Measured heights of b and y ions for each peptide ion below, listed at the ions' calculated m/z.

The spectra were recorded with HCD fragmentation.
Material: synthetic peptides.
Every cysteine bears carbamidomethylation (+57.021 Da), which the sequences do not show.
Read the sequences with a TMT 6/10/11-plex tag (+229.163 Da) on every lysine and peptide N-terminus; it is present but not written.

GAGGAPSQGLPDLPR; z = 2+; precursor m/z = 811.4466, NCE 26
175.119 80 y1
272.172 170 y2
287.192 60 b1
358.229 110 b2
385.256 999 y3
415.250 50 b3
472.272 70 b4
540.296 10 y10++
543.309 360 b5
597.336 170 y5
710.420 20 y6
727.394 30 b7
767.441 60 y7
855.452 70 b8
895.500 20 y8
912.474 70 b9
1025.558 230 b10
1079.584 220 y10
1150.621 30 y11
1207.643 30 y12
1237.637 470 b12
1264.664 70 y13
1335.702 30 y14
1350.721 80 b13

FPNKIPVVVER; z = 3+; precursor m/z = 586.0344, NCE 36
175.119 639 y1
304.162 30 y2
349.713 20 y6++
377.239 420 b1
403.230 30 y3
473.300 440 b4++
502.298 50 y4
529.842 569 b5++
578.368 30 b6++
584.884 40 y8++
588.334 20 b3
601.367 30 y5
627.902 370 b7++
641.906 40 y9++
677.437 330 b8++
690.432 999 y10++
698.420 589 y6
726.971 150 b9++
791.492 280 b10++
811.504 70 y7
945.592 20 b4
1058.676 30 b5
1282.804 10 y9
1379.857 10 y10

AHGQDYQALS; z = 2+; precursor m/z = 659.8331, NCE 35
110.071 10 imm. H
219.134 50 y2
301.207 60 b1
369.690 999 b5++
438.266 130 b2
451.222 440 b6++
495.288 70 b3
515.251 909 b7++
550.770 350 b8++
623.346 90 b4
738.373 280 b5
901.437 230 b6
1029.495 60 b7
1100.532 50 b8

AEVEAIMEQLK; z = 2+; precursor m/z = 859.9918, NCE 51
301.207 759 b1
376.276 170 y1
430.250 999 b2
489.360 50 y2
529.318 340 b3
617.418 10 y3
658.361 709 b4
729.398 330 b5
746.461 10 y4
842.482 60 b6
973.523 10 b7

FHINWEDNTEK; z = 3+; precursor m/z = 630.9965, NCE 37
257.652 140 b2++
314.194 100 b3++
371.216 629 b4++
376.276 400 y1
377.239 260 b1
464.256 90 b5++
505.318 350 y2
514.298 999 b2
528.777 40 b6++
586.290 70 b7++
606.366 230 y3
627.382 250 b3
720.409 190 y4
741.424 330 b4
835.436 250 y5
927.504 50 b5
964.478 100 y6
1056.546 20 b6
1150.558 30 y7
1171.573 20 b7

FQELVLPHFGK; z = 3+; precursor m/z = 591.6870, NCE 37
359.216 380 y4++
376.276 80 y1
377.239 50 b1
407.742 280 y5++
433.297 609 y2
464.284 20 y6++
505.297 80 b2
580.366 999 y3
597.348 40 b8++
634.340 529 b3
717.424 270 y4
747.424 709 b4
814.477 410 y5
846.492 799 b5
927.561 30 y6
959.576 380 b6
1026.630 10 y7

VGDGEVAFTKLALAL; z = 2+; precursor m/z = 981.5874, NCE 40
132.102 10 y1
203.139 20 y2
329.239 400 b1
386.260 170 b2
501.287 999 b3
558.308 90 b4
687.351 579 b5
731.919 689 b10++
786.419 360 b6
788.461 500 b11++
788.961 250 y13++
823.980 410 b12++
857.457 400 b7
857.602 50 y6
880.522 120 b13++
916.040 30 b14++
958.650 60 y7
1004.525 220 b8
1176.755 30 y9
1462.831 30 b10